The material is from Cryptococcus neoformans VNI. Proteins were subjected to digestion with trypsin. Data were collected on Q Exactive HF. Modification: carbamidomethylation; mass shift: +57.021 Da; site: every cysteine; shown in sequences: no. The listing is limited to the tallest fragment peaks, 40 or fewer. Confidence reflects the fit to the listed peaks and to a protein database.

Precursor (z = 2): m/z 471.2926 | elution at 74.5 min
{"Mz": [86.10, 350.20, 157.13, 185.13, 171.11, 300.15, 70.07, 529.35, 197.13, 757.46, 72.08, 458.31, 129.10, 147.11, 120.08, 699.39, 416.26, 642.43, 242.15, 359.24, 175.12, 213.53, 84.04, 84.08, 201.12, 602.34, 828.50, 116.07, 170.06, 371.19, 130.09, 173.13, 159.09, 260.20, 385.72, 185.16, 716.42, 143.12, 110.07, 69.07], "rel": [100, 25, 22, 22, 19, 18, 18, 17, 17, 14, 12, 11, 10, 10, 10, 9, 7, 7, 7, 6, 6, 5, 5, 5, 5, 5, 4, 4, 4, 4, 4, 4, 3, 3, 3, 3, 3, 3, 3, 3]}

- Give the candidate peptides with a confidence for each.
  #1 ALDLLLQR - strong

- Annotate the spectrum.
  175.12 (y1); 416.26 (y3); 529.35 (y4); 642.43 (y5); 757.46 (y6); 185.13 (b2); 300.15 (b3); 157.13 (a2); 242.15 (internal-LQ); 84.04 (imm. Q-NH3); 86.10 (imm. L/I)

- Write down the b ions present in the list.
  b2 and b3.

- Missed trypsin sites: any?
  The peptide contains none.

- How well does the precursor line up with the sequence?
  Compared with the calculated m/z (471.2926), the error amounts to +0.1 ppm.